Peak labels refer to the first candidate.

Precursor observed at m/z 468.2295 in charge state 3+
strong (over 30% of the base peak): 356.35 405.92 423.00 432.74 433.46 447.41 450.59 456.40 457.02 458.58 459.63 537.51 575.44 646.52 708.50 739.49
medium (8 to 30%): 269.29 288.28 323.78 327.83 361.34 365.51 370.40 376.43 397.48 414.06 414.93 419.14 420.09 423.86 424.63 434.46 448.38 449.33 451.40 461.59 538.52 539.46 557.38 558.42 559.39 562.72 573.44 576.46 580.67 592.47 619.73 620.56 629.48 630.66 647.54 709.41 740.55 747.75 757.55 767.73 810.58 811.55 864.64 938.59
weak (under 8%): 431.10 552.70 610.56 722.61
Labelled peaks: 323.78 is y5++, 397.48 is y6++, 414.93 is b7++, 447.41 is y3+, 448.38 is y3+ 13C, 557.38 is y4-H2O+, 575.44 is y4+, 576.46 is y4+ 13C, 610.56 is b5+, 646.52 is y5+, 647.54 is y5+ 13C, 757.55 is b6+
Possible sequences:
#1 ELHETFAQWNK (firm)
Modifications: none
Theoretical neutral mass: 1401.6677 Da
Intensity explained: 21%
Bond coverage: 4 of 10
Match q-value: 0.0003
Measured neutral mass: 1401.667 Da
Order not shown by the fragments: E1-T5, W9-K11

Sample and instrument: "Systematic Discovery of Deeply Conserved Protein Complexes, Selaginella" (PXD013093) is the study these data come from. This sample is of Selaginella moellendorffii origin. Experimental condition: run type: fraction series; material: green tissue; extract: native protein extract, size exclusion chromatography; fraction: SEC fraction 20. Peptides were generated by digestion with trypsin. Tandem mass spectra were obtained on Orbitrap Fusion Lumos. Fragment masses are of low resolution, good to about 0.5 m/z.